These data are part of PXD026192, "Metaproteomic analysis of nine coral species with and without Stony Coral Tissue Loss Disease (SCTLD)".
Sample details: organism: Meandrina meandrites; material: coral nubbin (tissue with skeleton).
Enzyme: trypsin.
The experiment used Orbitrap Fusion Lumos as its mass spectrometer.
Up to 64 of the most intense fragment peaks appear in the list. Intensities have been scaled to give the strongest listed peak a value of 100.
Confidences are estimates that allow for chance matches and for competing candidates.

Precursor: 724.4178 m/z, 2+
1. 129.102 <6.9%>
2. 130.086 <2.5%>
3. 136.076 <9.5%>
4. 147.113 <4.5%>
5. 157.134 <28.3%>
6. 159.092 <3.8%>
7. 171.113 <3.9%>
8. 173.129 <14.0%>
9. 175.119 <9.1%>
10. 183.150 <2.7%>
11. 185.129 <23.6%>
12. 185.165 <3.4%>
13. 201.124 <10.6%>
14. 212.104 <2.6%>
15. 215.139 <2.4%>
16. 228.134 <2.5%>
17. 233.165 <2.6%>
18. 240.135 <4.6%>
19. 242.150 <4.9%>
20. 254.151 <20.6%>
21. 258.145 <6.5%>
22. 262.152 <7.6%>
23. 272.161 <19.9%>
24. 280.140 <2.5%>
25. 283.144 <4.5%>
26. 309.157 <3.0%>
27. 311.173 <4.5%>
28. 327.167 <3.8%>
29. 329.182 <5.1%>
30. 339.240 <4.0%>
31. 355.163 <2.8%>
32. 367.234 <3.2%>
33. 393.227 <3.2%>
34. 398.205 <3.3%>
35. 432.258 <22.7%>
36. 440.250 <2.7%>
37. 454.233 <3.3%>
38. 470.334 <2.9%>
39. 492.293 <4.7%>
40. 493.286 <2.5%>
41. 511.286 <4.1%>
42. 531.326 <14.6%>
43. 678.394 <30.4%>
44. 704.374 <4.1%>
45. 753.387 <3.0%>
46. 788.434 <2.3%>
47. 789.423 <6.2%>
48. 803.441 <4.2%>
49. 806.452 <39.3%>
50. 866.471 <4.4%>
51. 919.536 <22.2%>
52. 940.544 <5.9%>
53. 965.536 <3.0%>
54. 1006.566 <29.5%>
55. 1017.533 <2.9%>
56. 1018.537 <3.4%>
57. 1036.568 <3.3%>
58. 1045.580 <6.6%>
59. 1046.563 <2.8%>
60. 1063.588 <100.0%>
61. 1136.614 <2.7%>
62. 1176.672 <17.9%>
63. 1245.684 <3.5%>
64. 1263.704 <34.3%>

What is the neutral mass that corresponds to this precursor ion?
1446.821 Da; that is (m/z − 1.00728) times 2.

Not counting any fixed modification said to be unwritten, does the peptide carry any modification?
No, none.

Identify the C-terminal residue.
R, that is, arginine.

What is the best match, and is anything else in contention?
ALSLGSLQFVGLSR 0.99

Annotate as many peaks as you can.
157.134,a2
171.113,int(LG)
173.129,int(LS-CO)
175.119,y1
185.129,b2
201.124,int(LS)
240.135,int(SLG-H2O)
242.150,int(LQ)
254.151,b3-H2O
258.145,int(SLG)
262.152,y2
272.161,b3
311.173,int(SLQ-H2O)
329.182,int(SLQ)
367.234,b4-H2O
432.258,y4
511.286,b6-H2O
531.326,y5
678.394,y6
789.423,y7-NH3
806.452,y7
919.536,y8
1006.566,y9
1045.580,y10-H2O
1046.563,y10-NH3
1063.588,y10
1176.672,y11
1263.704,y12